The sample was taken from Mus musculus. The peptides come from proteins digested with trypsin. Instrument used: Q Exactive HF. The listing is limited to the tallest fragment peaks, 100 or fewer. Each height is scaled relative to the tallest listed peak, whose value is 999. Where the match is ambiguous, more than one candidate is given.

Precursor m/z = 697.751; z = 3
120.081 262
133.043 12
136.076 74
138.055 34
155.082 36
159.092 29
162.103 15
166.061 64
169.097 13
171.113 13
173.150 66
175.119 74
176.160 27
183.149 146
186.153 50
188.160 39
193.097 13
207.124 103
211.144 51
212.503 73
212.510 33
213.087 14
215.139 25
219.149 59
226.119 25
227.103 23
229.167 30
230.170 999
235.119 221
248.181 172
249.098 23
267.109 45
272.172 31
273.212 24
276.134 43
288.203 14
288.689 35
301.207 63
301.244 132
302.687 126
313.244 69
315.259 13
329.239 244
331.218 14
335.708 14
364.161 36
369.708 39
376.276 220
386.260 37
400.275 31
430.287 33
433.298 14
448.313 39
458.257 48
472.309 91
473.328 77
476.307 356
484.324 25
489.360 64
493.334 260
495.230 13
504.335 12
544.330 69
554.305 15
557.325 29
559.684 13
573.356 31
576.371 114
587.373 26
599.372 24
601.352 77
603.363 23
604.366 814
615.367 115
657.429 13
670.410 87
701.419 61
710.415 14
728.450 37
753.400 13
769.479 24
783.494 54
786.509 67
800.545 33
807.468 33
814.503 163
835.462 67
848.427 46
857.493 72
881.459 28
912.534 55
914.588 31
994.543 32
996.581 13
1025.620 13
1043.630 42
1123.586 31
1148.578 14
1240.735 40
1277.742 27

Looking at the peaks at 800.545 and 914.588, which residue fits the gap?
The two peaks differ by 114.043; this matches asparagine (N), residue mass 114.043.

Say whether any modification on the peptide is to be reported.
Yes, namely a TMT 6/10/11-plex tag on the N-terminus and a TMT 6/10/11-plex tag on K10.

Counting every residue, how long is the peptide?
Peptide length = 14 residues.

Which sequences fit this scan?
[TMT6plex]-VFQPLPHENK[TMT6plex]PLTL
Assignment confidence: very high, 99%

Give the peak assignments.
mz,ion
800.545,y(5)+
914.588,y(6)+
1043.630,y(7)+
1277.742,y(9)+
329.239,b(1)+
476.307,b(2)+
604.366,b(3)+
701.419,b(4)+
814.503,b(5)+
215.139,y(2)-H2O+
1025.620,y(7)-H2O+
301.244,a(1)+
448.313,a(2)+
576.371,a(3)+
786.509,a(5)+
364.161,PHE internal
601.352,ENK[TMT6plex] internal
835.462,PHENK[TMT6plex] internal
120.081,imm. F
230.170,intact tag